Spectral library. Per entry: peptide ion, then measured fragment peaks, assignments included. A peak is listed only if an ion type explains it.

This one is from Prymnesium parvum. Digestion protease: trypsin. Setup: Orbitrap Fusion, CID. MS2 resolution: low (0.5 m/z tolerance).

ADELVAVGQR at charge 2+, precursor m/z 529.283
    175.1:11 <y1>
    187.1:11 <b2>
    286.2:7 <y2-NH3>
    303.2:15 <y2>
    316.2:11 <b3>
    343.1:9 <y3-NH3>
    360.2:100 <y3>
    361.2:13 <y3 iso1>
    401.2:5 <a4>
    411.2:4 <b4-H2O>
    429.2:29 <b4>
    430.2:7 <b4 iso1>
    436.3:9 <y8++>
    459.3:43 <y4>
    460.4:8 <y4 iso1>
    500.3:14 <a5>
    510.3:21 <b5-H2O>
    520.3:44 <p-H2O++>
    581.4:5 <b6-H2O>
    599.4:27 <b6>
    600.4:12 <b6 iso1>
    629.4:30 <y6>
    630.4:13 <y6 iso1>
    698.4:56 <b7>
    699.4:19 <b7 iso1>
    755.4:13 <b8>
    756.3:5 <b8 iso1>
    883.4:5 <b9>
Confidence: confident

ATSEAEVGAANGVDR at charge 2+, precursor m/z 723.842
    290.2:8 <y2>
    432.2:5 <a5>
    442.1:7 <b5-H2O>
    446.2:14 <y4>
    460.2:22 <b5>
    560.4:28 <y5>
    571.3:12 <b6-H2O>
    589.2:16 <b6>
    614.3:7 <y6-NH3>
    631.4:36 <y6>
    632.4:10 <y6 iso1>
    660.4:5 <a7>
    670.4:24 <b7-H2O>
    688.3:49 <b7>
    702.4:23 <y7>
    703.3:5 <y7 iso1>
    714.9:20 <p-H2O++>
    742.3:5 <y8-NH3>
    745.2:10 <b8>
    759.4:100 <y8>
    798.4:9 <b9-H2O>
    816.3:10 <b9>
    858.6:31 <y9>
    887.4:17 <b10>
    983.5:6 <b11-H2O>
    987.4:10 <y10>
    1001.5:9 <b11>
    1058.5:10 <y11 or b12>
    1157.6:6 <b13>
Confidence: confident